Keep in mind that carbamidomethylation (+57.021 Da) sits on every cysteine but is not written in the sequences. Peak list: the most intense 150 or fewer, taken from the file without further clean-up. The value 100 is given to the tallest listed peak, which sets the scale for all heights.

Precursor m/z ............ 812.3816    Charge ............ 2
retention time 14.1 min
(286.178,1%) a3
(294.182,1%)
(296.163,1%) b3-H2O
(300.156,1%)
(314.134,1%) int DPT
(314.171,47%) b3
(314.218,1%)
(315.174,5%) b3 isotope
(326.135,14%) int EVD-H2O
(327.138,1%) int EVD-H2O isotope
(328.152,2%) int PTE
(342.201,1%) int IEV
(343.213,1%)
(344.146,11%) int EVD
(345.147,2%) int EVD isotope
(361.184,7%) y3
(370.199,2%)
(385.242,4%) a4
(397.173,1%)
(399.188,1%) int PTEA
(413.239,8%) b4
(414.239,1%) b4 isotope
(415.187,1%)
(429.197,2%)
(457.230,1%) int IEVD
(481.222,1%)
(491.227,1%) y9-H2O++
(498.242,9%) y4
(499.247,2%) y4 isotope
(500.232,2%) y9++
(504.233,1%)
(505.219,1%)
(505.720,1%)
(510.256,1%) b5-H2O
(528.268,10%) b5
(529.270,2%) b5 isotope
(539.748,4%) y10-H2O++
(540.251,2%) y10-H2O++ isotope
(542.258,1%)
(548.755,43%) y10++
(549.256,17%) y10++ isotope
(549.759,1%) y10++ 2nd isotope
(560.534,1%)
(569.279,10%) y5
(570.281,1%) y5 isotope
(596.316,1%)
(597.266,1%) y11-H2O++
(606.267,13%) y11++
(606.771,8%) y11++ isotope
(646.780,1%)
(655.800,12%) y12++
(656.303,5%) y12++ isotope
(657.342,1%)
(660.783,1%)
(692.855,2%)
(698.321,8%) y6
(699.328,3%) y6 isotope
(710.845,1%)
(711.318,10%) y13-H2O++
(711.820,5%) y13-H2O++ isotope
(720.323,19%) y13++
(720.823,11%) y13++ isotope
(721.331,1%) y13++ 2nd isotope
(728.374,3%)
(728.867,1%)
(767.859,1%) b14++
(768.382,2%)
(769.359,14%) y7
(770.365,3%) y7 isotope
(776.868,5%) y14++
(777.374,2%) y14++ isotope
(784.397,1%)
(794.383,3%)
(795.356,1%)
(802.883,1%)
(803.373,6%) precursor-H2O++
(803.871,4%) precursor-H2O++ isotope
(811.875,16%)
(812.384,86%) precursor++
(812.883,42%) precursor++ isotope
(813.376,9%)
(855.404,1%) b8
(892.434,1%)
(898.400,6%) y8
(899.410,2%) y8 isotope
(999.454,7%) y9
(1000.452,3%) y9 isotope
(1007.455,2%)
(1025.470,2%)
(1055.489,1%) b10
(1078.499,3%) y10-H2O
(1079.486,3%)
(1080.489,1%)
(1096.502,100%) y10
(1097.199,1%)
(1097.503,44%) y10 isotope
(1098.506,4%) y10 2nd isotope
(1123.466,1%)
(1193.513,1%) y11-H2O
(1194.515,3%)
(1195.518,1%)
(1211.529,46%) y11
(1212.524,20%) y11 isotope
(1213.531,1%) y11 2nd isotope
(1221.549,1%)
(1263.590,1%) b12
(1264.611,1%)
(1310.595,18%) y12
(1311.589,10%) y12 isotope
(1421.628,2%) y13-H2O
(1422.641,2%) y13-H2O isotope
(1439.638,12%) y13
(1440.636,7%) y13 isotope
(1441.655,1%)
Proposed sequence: AIEVDPTEAEAHRDA
Match confidence: 99%
Modified residues: none | Molecular formula: C67H106N20O27 | Precursor mass error: -3.1 ppm | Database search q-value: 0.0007 | Order not fixed by the main ion series: R13-D14

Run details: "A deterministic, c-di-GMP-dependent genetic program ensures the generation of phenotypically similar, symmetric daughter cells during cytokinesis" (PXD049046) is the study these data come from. This sample is of Myxococcus xanthus origin. The study asks how the diguanylate cyclase DmxA is recruited to the cell division site in Myxococcus xanthus and how its cytokinesis-timed c-di-GMP burst yields phenotypically similar daughter cells. Proximity labelling with miniTurbo-tagged baits (DmxA, FtsK) versus an sfGFP-miniTurbo control was used in cephalexin-treated cells to find divisome partners. Recorded for this sample: material: cells; treatment: biotin 100 µM and cephalexin 35 µg/ml; time: 4 h; medium: 1% CTT liquid medium; extract: streptavidin enrichment of biotinylated proteins, on-bead tryptic digest. Proteins were cut into peptides with trypsin. Tandem mass spectra were obtained on Orbitrap Exploris 480 by means of HCD fragmentation.